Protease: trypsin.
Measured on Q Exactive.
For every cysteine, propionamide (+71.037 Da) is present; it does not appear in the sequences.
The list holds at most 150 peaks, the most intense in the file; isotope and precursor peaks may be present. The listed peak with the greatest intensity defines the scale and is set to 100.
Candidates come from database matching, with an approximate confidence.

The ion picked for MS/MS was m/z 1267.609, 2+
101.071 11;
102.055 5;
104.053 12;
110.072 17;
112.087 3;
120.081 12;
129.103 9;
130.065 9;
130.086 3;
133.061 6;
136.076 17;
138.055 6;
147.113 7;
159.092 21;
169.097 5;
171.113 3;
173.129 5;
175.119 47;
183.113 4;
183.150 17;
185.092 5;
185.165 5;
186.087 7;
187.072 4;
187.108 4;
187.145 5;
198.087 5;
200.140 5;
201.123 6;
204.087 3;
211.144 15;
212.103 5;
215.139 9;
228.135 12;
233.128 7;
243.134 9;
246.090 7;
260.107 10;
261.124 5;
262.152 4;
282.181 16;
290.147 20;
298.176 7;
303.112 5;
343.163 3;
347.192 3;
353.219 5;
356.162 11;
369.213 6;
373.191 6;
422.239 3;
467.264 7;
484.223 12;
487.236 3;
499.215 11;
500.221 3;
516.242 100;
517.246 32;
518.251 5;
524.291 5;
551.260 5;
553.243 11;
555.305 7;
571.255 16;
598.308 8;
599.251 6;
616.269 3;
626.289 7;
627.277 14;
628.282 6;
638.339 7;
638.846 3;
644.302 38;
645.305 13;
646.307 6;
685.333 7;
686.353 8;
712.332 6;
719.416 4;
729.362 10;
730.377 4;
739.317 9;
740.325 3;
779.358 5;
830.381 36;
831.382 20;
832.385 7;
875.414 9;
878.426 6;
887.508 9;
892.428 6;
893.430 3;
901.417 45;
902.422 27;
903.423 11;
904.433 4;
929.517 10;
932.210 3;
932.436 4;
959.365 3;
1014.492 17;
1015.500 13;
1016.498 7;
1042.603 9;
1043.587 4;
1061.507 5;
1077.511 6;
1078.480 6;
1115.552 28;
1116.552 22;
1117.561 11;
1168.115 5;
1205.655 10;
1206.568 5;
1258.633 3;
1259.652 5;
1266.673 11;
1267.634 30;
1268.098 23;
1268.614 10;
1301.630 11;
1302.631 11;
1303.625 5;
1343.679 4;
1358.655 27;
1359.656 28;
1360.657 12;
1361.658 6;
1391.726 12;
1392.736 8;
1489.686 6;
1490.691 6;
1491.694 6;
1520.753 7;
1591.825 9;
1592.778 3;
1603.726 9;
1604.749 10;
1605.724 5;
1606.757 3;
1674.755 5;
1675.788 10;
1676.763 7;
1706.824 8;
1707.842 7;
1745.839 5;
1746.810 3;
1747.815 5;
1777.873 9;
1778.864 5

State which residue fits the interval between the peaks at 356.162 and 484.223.
The residue matching the gap of 128.061 is glutamine (Q), residue mass 128.059.

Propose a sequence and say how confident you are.
1. (-17.03)-QIMQSWADAEWYLSRPELAEK (confidence 0.99)

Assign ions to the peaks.
101.07 is imm. Q | 102.06 is imm. E | 104.05 is imm. M | 112.09 is imm. R-NH3 | 129.10 is y1-H2O | 130.09 is y1-NH3 | 136.08 is imm. Y | 147.11 is y1 | 159.09 is imm. W | 347.19 is y3 | 356.16 is b3 | 484.22 is b4 | 553.24 is b5-H2O | 571.26 is b5 | 739.32 is b6-H2O | 740.33 is b6-H2O iso1 | 929.52 is y8 | 1042.60 is y9 | 1205.66 is y10 | 1391.73 is y11 | 1392.74 is y11 iso1 | 1520.75 is y12 | 1591.83 is y13 | 1605.72 is b13 | 1674.76 is b14-H2O | 1706.82 is y14 | 1777.87 is y15 | 1778.86 is y15 iso1

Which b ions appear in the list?
b3, b4, b5 and b13.

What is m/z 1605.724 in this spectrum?
The peak at m/z 1605.724 belongs to b13, i.e. the first 13 residues (QIMQSWADAEWYL), charge 1+.